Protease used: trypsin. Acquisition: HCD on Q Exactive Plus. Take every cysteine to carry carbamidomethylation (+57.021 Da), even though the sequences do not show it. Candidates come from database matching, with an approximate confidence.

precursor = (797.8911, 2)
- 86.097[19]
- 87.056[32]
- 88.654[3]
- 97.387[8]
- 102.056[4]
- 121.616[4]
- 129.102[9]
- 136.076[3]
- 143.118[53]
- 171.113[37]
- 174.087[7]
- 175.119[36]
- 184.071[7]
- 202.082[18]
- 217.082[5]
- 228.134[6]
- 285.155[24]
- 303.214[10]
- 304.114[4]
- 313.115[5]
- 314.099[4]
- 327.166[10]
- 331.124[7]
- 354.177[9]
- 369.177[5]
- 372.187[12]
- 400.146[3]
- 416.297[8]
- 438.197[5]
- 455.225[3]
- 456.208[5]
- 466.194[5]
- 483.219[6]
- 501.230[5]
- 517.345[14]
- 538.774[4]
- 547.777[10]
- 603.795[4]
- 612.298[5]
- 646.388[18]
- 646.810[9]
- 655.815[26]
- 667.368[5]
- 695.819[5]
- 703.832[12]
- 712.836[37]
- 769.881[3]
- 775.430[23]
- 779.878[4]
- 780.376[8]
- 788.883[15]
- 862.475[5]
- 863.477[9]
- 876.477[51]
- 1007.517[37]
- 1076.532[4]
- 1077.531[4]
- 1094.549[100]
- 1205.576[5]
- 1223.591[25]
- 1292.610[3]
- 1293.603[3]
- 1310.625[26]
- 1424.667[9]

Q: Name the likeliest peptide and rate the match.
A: GLNSESMTEETLKR (confidence 0.99)

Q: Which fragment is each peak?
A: y1 at 175.119, y2 at 303.214, y3 at 416.297, y4 at 517.345, y5 at 646.388, y6 at 775.430, y7 at 876.477, y8 at 1007.517, y9 at 1094.549, y9^2 at 547.777, y10 at 1223.591, y10^2 at 612.298, y11 at 1310.625, y11^2 at 655.815, y12 at 1424.667, y12^2 at 712.836, b2 at 171.113, b3 at 285.155, b4 at 372.187, b5 at 501.230, y9-H2O at 1076.532, y9-NH3 at 1077.531, y9-H2O^2 at 538.774, y10-H2O at 1205.576, y11-H2O at 1292.610, y11-NH3 at 1293.603, y11-H2O^2 at 646.810, y12-H2O^2 at 703.832, b4-H2O at 354.177, b5-H2O at 483.219, a2 at 143.118, parent-H2O^2 at 788.883, internal NS-CO at 174.087, internal NS-H2O at 184.071, internal NS at 202.082, internal SE at 217.082, internal LN at 228.134, internal SES at 304.114, internal NSE-H2O at 313.115, internal NSE at 331.124, imm. L/I at 86.097, imm. N at 87.056, imm. E at 102.056

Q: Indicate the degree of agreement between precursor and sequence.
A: theoretical_mz=797.8907; error=+0.5 ppm.

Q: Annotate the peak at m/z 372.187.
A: The peak at m/z 372.187 belongs to b4, i.e. the first 4 residues (GLNS), charge 1+.

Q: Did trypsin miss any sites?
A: Number missed: 1, directly after K13.